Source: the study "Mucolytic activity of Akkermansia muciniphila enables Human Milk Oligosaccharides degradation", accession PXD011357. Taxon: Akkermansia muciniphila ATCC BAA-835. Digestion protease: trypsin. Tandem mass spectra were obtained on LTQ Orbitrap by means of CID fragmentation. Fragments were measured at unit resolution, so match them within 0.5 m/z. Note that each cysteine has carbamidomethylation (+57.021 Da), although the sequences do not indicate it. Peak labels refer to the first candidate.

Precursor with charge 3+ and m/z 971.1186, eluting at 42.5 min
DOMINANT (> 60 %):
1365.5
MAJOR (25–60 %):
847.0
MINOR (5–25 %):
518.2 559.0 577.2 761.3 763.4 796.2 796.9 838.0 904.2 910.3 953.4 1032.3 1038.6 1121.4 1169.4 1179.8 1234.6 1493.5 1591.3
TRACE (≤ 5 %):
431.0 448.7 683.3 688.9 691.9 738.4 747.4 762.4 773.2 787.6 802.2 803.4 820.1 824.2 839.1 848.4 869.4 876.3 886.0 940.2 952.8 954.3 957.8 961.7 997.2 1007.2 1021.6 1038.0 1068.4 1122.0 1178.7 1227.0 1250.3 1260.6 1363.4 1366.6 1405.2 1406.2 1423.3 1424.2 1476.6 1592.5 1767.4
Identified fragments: y_14(2+) at 796.2; y_22(2+) at 1178.7; y_23(2+) at 1227.0; b_8 at 869.4; y_8-NH3 at 953.4; y_22-H2O(2+) at 1169.4; y_8-NH3 M+1 at 954.3
Sequence: MAQQPISLQAPVGDSDDTSFGDFIEDK (90%)
Modified residues: none
Elemental formula: C125H191N31O47S
Calculated monoisotopic mass: 2910.3229 Da
Share of listed intensity explained: 12%
Backbone bonds with an ion: 4 of 26
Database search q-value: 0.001
Protein match: RNA polymerase sigma factor SigA (sigA, B2UM02)
Species: Akkermansia muciniphila